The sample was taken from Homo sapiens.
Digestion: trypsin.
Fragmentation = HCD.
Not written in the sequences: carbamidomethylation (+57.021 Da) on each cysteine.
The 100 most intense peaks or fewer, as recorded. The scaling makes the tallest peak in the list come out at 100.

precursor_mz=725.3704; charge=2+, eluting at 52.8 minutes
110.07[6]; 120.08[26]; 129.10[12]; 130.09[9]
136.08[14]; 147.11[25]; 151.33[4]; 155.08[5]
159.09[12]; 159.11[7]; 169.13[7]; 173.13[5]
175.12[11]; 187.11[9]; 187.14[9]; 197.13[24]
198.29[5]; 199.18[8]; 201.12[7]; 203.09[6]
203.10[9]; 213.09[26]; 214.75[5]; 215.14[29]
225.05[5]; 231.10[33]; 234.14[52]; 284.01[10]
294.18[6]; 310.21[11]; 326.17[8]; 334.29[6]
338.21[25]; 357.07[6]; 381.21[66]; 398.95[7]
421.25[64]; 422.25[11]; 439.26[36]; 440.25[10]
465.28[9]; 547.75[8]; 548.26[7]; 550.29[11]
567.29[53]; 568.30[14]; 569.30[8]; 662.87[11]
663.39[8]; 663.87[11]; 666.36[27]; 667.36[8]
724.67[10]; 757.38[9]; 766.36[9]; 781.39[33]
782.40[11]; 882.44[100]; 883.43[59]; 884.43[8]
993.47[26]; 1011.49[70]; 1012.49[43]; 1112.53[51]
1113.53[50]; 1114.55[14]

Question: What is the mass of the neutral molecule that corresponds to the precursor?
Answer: 1448.726 Da, i.e. (m/z − 1.00728) × 2.

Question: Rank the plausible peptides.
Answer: (pyro)-QLLTETDVWFSK (almost certain, 99%)

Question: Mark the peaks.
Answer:
mz,ion
882.44,y7
1011.49,y8
381.21,y3
421.25,b4-H2O
567.29,y4
234.14,y2
1112.53,y9
1113.53,y9 M+1
1012.49,y8 M+1
439.26,b4
781.39,y6
231.10,internal TE
215.14,internal LT
666.36,y5
120.08,Imm-F
993.47,y8-H2O
213.09,internal TE-H2O
147.11,y1
338.21,b3
197.13,a2
568.30,y4 M+1
129.10,y1-H2O
159.09,Imm-W
310.21,a3
550.29,b5-H2O
782.40,y6 M+1
187.14,internal LT-CO
130.09,y1-NH3
203.10,internal TE-CO
766.36,b7-H2O
569.30,y4 M+2
667.36,y5 M+1